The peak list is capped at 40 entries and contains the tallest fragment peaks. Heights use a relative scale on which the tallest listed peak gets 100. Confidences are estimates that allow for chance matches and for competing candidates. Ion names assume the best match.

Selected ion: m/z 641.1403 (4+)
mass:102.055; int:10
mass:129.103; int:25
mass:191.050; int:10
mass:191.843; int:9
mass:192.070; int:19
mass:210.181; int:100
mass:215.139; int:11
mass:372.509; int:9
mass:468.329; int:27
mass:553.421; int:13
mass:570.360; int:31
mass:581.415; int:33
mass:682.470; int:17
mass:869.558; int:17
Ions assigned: 570.360 is y6 | 468.329 is b4 | 581.415 is b5 | 682.470 is b6 | 129.103 is y1-H2O | 553.421 is a5 | 102.055 is imm. E
Peptide call: RIVVLTNEGTEALLALGIKPVGAVK
Match probability: 60%
Other contenders: none
Precursor neutral mass: 2560.532 Da

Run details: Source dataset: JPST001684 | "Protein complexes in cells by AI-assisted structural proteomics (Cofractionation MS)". Source species: Bacillus subtilis subsp. subtilis str. 168. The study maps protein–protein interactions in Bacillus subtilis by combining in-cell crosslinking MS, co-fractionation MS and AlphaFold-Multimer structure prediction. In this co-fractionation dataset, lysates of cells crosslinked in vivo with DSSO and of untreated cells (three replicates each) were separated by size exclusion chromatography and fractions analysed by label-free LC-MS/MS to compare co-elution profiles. Conditions of this sample: strain: 168. Proteins were proteolysed with trypsin. Instrument of acquisition: Q Exactive.